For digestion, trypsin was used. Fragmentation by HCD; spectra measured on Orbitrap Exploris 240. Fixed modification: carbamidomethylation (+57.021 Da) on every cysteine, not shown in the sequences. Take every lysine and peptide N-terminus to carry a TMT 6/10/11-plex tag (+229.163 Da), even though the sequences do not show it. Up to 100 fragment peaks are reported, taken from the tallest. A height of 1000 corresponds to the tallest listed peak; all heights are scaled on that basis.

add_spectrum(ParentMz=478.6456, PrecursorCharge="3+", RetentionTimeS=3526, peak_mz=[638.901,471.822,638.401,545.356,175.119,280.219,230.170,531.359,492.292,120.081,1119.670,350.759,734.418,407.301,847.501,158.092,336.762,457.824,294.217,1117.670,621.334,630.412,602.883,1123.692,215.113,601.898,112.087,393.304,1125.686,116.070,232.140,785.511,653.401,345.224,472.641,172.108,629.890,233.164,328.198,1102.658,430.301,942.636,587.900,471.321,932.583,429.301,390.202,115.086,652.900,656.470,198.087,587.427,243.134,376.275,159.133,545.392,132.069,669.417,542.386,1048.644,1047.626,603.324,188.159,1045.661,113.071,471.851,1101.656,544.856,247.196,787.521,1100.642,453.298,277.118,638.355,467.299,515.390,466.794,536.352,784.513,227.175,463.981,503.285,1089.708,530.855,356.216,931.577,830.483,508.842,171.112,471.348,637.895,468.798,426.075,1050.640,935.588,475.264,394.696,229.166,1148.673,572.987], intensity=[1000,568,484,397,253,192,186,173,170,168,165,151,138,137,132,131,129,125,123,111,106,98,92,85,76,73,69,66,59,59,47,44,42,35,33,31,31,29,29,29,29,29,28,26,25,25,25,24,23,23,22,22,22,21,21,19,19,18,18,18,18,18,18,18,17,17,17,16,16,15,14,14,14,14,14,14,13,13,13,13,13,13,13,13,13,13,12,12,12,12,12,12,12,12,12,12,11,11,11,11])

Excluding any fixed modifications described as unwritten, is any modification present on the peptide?
The answer is no.

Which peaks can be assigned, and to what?
112.09 R-NH3 immonium | 120.08 F immonium | 158.09 y1-NH3 | 171.11 int(LG) | 175.12 y1 | 215.11 y2-NH3 | 227.18 int(IL) | 230.17 whole tag | 232.14 y2 | 243.13 int(LE) | 277.12 int(EF) | 294.22 b1++ | 328.20 y3-NH3 | 345.22 y3 | 350.76 b2++ | 356.22 int(ILE) | 390.20 int(LEF) | 407.30 b3++ | 471.82 b4++ | 472.64 p-H2O+++ | 475.26 y4-NH3 | 492.29 y4 | 503.29 int(ILEF) | 536.35 b5-H2O++ | 545.36 b5++ | 587.43 b1 | 601.90 b6++ | 603.32 y5-H2O | 621.33 y5 | 630.41 b7++ | 734.42 y6 | 830.48 y7-NH3 | 847.50 y7 | 942.64 b4 | 1089.71 b5

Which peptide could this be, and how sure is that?
KILEFLGR
Confidence: 99%

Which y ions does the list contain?
y1, y2, y3, y4, y5, y6 and y7.

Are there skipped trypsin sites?
Yes; the enzyme missed 1, after K1.